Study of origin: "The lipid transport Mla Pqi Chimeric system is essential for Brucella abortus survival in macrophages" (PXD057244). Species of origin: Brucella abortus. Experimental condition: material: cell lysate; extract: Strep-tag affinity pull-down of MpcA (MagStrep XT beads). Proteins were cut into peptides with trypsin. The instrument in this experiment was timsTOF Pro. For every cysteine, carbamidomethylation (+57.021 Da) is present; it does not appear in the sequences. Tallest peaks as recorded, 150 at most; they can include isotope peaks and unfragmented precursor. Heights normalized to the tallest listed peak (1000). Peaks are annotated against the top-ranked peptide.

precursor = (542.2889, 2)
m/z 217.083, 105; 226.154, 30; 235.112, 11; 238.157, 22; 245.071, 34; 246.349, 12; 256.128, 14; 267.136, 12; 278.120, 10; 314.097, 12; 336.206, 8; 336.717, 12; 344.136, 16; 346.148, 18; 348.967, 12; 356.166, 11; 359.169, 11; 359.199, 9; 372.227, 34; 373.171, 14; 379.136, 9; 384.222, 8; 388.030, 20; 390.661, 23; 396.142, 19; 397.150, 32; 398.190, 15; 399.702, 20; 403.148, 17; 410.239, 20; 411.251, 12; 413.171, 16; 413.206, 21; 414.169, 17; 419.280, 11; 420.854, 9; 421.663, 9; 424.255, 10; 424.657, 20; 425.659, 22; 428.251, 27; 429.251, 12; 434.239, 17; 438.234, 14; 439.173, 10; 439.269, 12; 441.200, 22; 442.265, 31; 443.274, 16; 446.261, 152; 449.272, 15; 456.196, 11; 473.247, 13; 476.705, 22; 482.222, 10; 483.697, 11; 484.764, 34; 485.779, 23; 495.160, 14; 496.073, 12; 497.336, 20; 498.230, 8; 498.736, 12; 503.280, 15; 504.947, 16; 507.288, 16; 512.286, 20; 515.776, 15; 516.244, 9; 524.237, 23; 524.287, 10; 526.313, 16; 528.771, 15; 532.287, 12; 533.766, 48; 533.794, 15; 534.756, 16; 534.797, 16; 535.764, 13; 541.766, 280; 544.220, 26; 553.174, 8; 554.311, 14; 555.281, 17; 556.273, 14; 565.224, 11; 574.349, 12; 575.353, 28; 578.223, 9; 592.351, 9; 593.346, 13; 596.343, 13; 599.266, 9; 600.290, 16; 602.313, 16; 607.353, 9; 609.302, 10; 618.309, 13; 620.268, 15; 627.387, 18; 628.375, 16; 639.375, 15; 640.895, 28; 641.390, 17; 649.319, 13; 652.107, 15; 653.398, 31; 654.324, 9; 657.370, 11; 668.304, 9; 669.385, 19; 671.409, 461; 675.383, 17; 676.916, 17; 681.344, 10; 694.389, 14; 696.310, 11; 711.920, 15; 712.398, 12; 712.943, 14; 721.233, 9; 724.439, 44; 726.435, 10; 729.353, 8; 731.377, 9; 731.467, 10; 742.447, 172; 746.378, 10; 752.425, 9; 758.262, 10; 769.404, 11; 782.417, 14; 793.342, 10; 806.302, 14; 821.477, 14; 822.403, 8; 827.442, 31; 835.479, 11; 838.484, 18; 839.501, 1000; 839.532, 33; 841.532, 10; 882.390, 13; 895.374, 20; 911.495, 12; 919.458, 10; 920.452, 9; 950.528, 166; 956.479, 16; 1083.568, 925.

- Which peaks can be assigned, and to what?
  a2 = 217.083 | internal-PK = 226.154 | y6 2+ = 336.206 | y8-H2O 2+ = 411.251 | b4 = 413.171 | internal-PKPT = 424.255 | y4-H2O = 428.251 | y4-H2O iso1 = 429.251 | y4 = 446.261 | y5 = 574.349 | y6-H2O = 653.398 | y6 = 671.409 | y7-H2O = 724.439 | y7 = 742.447 | y8 = 839.501 | b9-H2O = 919.458 | y9-H2O = 950.528 | precursor = 1083.568

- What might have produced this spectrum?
  - DEPAPKPTTK | near certain, 99%

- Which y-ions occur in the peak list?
  y4, y5, y6, y7 and y8.

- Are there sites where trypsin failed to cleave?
  No.

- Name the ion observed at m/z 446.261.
  For m/z 446.261, the assignment is y4: the last 4 residues (PTTK), charge 1+.

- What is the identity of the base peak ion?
  The ion at m/z 839.501 is y8, corresponding to the last 8 residues (PAPKPTTK), charge 1+.